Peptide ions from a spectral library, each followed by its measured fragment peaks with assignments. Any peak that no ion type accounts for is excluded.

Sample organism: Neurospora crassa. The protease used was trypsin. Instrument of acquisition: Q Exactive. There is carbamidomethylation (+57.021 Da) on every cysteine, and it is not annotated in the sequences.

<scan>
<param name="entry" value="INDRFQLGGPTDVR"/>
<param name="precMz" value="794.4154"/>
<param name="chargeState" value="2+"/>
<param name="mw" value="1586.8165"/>
<mzs>101.071 112.087 120.081 157.108 158.092 175.119 228.134 257.160 274.188 343.159 499.263 587.320 623.335 684.329 701.358 785.905 887.467 925.478 1001.505 1314.644</mzs>
<intensities>0.027 0.020 0.084 0.034 0.074 0.358 0.030 0.083 1.000 0.020 0.028 0.020 0.098 0.025 0.070 0.032 0.026 0.027 0.021 0.460</intensities>
<ann>"Q immonium" "R-NH3 immonium" "F immonium" "y1-H2O" "y1-NH3" "y1" "b2" "y2-NH3" "y2" "b3" "b4" "y5" "y11++" "y7-NH3" "y7" "parent-NH3++" "b7" "y9-NH3" "b9" "b12"</ann>
</scan>
Assignment confidence: 99%